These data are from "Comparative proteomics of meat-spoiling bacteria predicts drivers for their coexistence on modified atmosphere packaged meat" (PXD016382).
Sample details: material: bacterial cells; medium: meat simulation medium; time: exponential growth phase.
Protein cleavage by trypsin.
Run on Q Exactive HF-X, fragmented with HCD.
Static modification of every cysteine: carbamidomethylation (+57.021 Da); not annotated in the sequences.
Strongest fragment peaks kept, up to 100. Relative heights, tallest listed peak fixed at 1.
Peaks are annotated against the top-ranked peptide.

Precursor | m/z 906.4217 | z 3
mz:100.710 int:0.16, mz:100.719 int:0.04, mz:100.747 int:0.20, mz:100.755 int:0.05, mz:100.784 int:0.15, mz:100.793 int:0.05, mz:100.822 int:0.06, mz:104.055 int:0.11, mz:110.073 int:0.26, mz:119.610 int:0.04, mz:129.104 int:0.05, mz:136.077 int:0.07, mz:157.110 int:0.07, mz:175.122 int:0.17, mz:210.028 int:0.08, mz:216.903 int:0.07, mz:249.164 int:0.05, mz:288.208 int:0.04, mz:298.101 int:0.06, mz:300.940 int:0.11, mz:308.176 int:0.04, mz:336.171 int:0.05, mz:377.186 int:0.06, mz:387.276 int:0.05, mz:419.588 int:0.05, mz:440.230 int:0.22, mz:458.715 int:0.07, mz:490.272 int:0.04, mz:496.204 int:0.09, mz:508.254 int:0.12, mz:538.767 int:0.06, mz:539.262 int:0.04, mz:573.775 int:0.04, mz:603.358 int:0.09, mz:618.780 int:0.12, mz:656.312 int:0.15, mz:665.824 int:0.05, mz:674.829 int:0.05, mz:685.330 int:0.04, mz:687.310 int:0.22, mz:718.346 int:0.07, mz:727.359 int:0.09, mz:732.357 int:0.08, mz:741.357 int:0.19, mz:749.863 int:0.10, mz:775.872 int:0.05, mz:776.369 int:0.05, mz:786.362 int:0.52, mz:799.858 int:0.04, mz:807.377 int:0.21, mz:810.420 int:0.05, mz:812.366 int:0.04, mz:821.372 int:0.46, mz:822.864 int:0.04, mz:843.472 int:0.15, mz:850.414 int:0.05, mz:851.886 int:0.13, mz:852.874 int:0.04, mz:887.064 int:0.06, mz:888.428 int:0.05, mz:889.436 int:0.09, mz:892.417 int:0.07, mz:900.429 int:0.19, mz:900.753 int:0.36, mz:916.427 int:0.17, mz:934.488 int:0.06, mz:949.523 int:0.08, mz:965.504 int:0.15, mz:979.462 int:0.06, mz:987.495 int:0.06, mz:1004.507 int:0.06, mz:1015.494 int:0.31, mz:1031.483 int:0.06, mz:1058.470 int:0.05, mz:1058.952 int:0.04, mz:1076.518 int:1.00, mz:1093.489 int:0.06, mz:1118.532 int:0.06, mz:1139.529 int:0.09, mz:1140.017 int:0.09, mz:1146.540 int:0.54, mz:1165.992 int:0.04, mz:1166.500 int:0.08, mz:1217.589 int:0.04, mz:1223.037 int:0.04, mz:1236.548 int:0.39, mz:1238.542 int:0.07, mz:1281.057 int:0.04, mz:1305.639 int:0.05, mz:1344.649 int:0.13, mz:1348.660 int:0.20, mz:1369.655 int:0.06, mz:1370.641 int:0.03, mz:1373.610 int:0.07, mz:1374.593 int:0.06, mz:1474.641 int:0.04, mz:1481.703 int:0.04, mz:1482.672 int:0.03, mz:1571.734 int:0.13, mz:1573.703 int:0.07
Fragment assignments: 175.122: y1, 387.276: y3, 603.358: y5, 979.462: y8, 1076.518: y9, 538.767: y9 2+, 1236.548: y10, 618.780: y10 2+, 1373.610: y11, 687.310: y11 2+, 1571.734: y13, 786.362: y13 2+, 851.886: y14 2+, 1031.483: y17 2+, 1139.529: y19 2+, 440.230: b4, 656.312: b6, 377.186: b7 2+, 916.427: b8, 458.715: b8 2+, 1015.494: b9, 508.254: b9 2+, 1146.540: b10, 573.775: b10 2+, 1344.649: b12, 1481.703: b13, 741.357: b13 2+, 821.372: b14 2+, 1165.992: b20 2+, 157.110: y1-H2O, 308.176: b3-NH3, 732.357: b13-H2O 2+, 812.366: b14-H2O 2+, 888.428: a8, 900.429: parent-H2O 3+, 900.753: parent-NH3 3+, 298.101: int HC, 336.171: int PTH, 496.204: int PTHC, 104.055: immonium M, 110.073: immonium H, 136.077: immonium Y, 1166.500: b20 2+ 13C
Leading candidate: RPADSEPYVMPTHCPSCESELVR
Match probability: 99%
Chemical formula: C113H177N33O39S3 | Theoretical neutral mass: 2716.2044 Da | Matched intensity: 65% | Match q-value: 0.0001 | Protein match: DNA ligase (ligA, A0A1D2LXL3) | Protein positions: 387-409 | Species: Brochothrix thermosphacta | Measured neutral mass: 2716.243 Da | Order not fixed by the main ion series: R1-D4, S5-E6, P11-T12, S16-E18, S19-E20, L21-V22